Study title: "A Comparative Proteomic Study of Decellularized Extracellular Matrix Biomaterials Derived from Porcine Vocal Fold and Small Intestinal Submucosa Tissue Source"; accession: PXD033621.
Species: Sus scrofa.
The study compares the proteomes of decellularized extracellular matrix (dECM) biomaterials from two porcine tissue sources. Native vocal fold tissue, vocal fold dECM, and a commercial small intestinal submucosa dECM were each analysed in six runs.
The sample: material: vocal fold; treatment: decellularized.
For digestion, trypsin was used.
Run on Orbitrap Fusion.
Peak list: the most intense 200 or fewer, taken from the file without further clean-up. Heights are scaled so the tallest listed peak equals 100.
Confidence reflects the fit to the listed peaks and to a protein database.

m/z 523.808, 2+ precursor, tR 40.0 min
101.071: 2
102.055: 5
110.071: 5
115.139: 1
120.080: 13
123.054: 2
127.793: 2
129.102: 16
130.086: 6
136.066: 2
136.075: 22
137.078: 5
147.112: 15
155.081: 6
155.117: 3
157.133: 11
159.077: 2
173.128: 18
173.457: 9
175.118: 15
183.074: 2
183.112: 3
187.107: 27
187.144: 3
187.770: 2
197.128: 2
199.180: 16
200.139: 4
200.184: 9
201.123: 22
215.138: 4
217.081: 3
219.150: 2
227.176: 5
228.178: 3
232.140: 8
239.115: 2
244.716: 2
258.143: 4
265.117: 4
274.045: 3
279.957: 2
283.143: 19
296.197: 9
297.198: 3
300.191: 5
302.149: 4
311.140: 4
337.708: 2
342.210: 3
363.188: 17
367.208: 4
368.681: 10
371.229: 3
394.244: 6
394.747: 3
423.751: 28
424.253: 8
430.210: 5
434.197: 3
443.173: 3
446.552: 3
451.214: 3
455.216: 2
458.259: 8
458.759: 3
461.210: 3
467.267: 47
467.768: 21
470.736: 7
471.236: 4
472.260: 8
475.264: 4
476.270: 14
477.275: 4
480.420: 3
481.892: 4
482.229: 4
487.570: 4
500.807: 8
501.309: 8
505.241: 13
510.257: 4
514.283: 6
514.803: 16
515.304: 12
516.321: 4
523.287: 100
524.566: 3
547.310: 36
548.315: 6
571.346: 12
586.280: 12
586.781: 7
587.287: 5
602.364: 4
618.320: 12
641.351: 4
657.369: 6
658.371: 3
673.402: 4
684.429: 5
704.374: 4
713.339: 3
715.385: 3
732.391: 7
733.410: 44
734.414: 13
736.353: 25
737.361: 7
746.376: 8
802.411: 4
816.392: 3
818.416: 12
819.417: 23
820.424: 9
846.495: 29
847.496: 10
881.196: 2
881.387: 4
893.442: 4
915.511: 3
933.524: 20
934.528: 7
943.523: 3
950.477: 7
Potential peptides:
1. LSIK[Carboxymethyl]AISEK (leaning)
Annotated peaks: 102.055 imm(E) | 129.102 y1-H2O+ | 130.086 y1-NH3+ | 147.112 y1+ | 173.128 a2+ | 183.112 b2-H2O+ | 201.123 b2+ | 217.081 int(SE) | 258.143 y2-H2O+ | 296.197 b3-H2O+ | 297.198 b3-H2O+ isotope | 300.191 int(IK[Carboxymethyl]) | 363.188 y3+ | 367.208 y6++ | 371.229 int(IK[Carboxymethyl]A) | 423.751 y7++ | 424.253 y7++ isotope | 458.259 y4-H2O+ | 467.267 y8++ | 467.768 y8++ isotope | 476.270 y4+ | 477.275 y4+ isotope | 514.803 prec-H2O++ | 515.304 prec-H2O++ isotope | 547.310 y5+ | 548.315 y5+ isotope | 571.346 b5+ | 684.429 b6+ | 733.410 y6+ | 734.414 y6+ isotope | 846.495 y7+ | 847.496 y7+ isotope | 915.511 y8-H2O+ | 933.524 y8+ | 934.528 y8+ isotope